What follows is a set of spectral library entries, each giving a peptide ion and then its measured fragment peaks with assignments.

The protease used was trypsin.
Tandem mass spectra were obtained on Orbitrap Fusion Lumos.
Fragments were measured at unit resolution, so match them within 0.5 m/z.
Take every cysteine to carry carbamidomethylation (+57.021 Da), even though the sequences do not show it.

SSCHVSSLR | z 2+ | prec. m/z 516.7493
102.09 4
110.10 36 imm. H
129.14 25
130.10 7
133.08 28
147.10 12 a2
157.08 3
158.01 4
174.06 3
175.17 29 y1 or b2
184.10 3
192.09 4
207.29 4
209.13 25
210.22 3
220.13 3
226.26 5
227.06 3
234.11 3
235.08 4
237.14 10
248.30 4
270.15 7 y2-18
271.15 7
281.12 6 y5^2
288.24 7 y2
298.18 14
317.11 11 b3-18
335.12 4 b3
340.36 4
349.76 44 y6^2
375.22 7 y3
381.11 7
385.17 6
397.14 6
408.30 5
420.96 15
429.77 23 y7^2 or b8^2
444.15 22 a4
462.26 93 y4
472.20 18 b4
473.29 16
498.70 6
507.55 10 p-18^2
508.24 5
543.18 9 a5
561.33 100 y5
562.28 6 y5 isotope
571.18 12 b5
585.52 4
638.21 2
656.46 3
658.46 3
681.33 2 y6-17
687.47 6
698.36 64 y6
699.09 3
709.25 3
745.16 3
784.44 7
785.35 4
824.47 5
841.39 4
858.34 20 b8 or y7
Confidence: 99%

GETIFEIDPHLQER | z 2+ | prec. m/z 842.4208
120.04 3 imm. F
141.10 2
159.01 3 a2
175.08 4 y1
186.14 1
187.13 16 b2
215.09 3
231.13 1
233.11 2
235.14 4
243.20 2
244.02 1
249.14 2
261.19 3
270.04 15 b3-18
277.11 6
288.16 21 b3
304.15 2 y2
345.10 1
355.20 6
356.20 1
372.20 2
373.18 2 a4
383.25 7 b4-18
390.23 5
401.27 2 b4
417.07 2
432.20 5 y3
435.13 1
447.54 2
451.08 1
469.28 1
485.05 2
494.26 1
502.27 2
503.15 2
530.11 2 b5-18
545.26 6 y4
546.05 1
568.82 2 y9^2
573.82 2
605.29 3
642.37 2 y10^2
643.17 1
659.24 1
682.31 2 y5
719.28 2
720.10 2
762.31 5
776.49 1
779.40 100 y6
780.80 1
824.45 1
894.42 8 y7
926.03 1
Confidence: 99%

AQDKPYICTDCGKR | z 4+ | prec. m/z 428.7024
110.11 14
116.11 10
129.09 100
130.14 13
133.07 45
136.14 33 imm. Y
146.93 9
157.09 41 y1-18
166.00 7
171.23 12
175.13 40 y1
181.06 8 y3^2
183.22 31
184.23 8
185.18 15
198.11 15
200.07 18 b2
208.21 9
209.09 21
217.04 9
226.21 31
227.09 9
233.15 53
234.16 13
240.20 8
244.08 26
249.19 10
261.05 45
293.66 16
323.67 10
345.94 11
351.03 29
360.04 48 y3
368.90 49
374.35 26
377.45 14
379.15 28
420.73 21
440.20 27
448.88 49 y7^2
459.16 16
466.18 24
500.94 15
505.57 20
518.28 18
520.21 67 y4
521.11 13 y4 isotope
542.33 14
577.17 11
587.25 11
594.25 62
615.28 47
616.35 12
635.25 72 y5
636.28 18 y5 isotope
700.37 13
703.16 8 b6
718.36 8
728.30 17
736.21 54 y6
737.28 23 y6 isotope
787.35 14
896.23 34 y7
897.35 11 y7 isotope
Confidence: 99%